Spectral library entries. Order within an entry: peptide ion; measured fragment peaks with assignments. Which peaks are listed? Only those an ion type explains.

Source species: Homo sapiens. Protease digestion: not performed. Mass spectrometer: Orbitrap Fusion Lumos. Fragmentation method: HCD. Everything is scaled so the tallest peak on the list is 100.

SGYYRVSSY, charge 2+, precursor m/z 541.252
117.066	9	a2+
136.076	100	immonium Y
145.061	15	b2+
175.072	5	int. SS
182.081	46	y1+
187.108	4	int. VS
251.103	5	y2-H2O+
269.113	30	y2+
308.124	10	b3+
483.233	4	int. YYR
593.306	4	y5-H2O+
611.315	24	y5+
627.288	22	b5+
698.361	7	a6+
726.359	15	b6+
756.368	13	y6-H2O+
774.379	97	y6+
785.395	13	a7+
795.378	7	b7-H2O+
813.390	34	b7+
872.428	17	a8+
882.411	11	b8-H2O+
900.422	33	b8+
937.442	47	y7+
994.464	24	y8+
Estimated confidence: 0.99

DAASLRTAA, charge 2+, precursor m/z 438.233
143.082	2	y2-H2O+
145.097	1	int. TA-CO
159.076	84	a2+
161.092	3	y2+
173.092	2	int. TA
173.129	1	int. SL-CO
187.071	59	b2+
201.123	2	int. SL
240.098	2	b3-H2O+
258.108	9	b3+
262.140	1	y3+
309.682	1	y6++
327.130	2	b4-H2O+
336.195	1	y7-H2O++
345.141	2	b4+
357.224	3	int. SLR
371.714	1	y8-H2O++
401.214	3	y4-NH3+
418.241	12	y4+
428.263	3	int. ASLR
458.272	1	int. SLRT
531.325	29	y5+
600.347	9	y6-H2O+
614.326	3	b6+
618.357	95	y6+
671.385	9	y7-H2O+
687.380	2	a7+
689.394	100	y7+
697.364	1	b7-H2O+
715.374	3	b7+
758.416	2	a8+
760.429	2	y8+
786.412	2	b8+
Estimated confidence: 0.99

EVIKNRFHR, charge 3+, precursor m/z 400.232
110.071	4	immonium H
112.087	3	immonium R-NH3
158.093	3	y1-NH3+
175.119	36	y1+
201.123	35	a2+
211.108	4	b2-H2O+
229.118	4	b2+
308.177	3	y4++
312.178	4	y2+
324.194	9	b3-H2O+
356.685	5	y5-NH3++
365.198	28	y5++
394.228	38	p-H2O+++
420.733	20	y6-NH3++
429.246	93	y6++
459.247	7	y3+
477.275	16	y7-NH3++
485.788	100	y7++
503.782	4	b8-H2O++
535.323	12	y8++
555.278	2	int. NRFH
712.364	8	y5-NH3+
840.458	2	y6-NH3+
Estimated confidence: 0.99

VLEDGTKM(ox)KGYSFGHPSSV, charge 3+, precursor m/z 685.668
110.071	12	immonium H
120.081	19	immonium F
185.092	16	int. PS
185.165	100	a2+
187.108	11	y2-H2O+
205.118	10	y2+
213.160	47	b2+
243.134	10	int. LE
272.125	9	int. PSS
371.194	9	y4-H2O+
389.203	74	y4+
614.951	10	y17+++
652.642	24	y18+++
664.333	9	p-CH4SO+++
730.353	10	y7+
767.889	9	y15-CH4SO++
768.388	10	y15-CH4SO++ 13C
799.886	18	y15++
800.386	21	y15++ 13C
817.383	22	y8+
825.398	16	y16-CH4SO++
833.896	30	b15++
857.399	27	y16++
872.425	9	b8-H2O+
889.921	38	y17-CH4SO++
912.916	16	y17-H2O++
913.417	30	y17-H2O++ 13C
921.920	54	y17++
922.423	75	y17++ 13C
946.467	15	y18-CH4SO++
978.463	22	y18++
1037.471	19	y10+
Estimated confidence: 0.99

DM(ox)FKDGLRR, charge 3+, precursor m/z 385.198
112.087	4	immonium R-NH3
120.081	30	immonium F
175.119	20	y1+
199.071	11	b2-CH4SO+
242.653	5	y4-NH3++
251.166	100	y4++
263.070	7	b2+
276.170	4	int. FK
297.843	4	y7+++
308.680	13	y5++
314.194	4	y2-NH3+
363.865	15	p-CH4SO+++
372.727	22	y6++
391.197	5	int. FKD
437.748	5	y7-NH3++
446.262	65	y7++
474.235	5	b4-CH4SO+
484.300	4	y4-NH3+
501.326	3	y4+
589.262	5	b5-CH4SO+
599.327	8	y5-NH3+
616.353	4	y5+
Estimated confidence: 0.99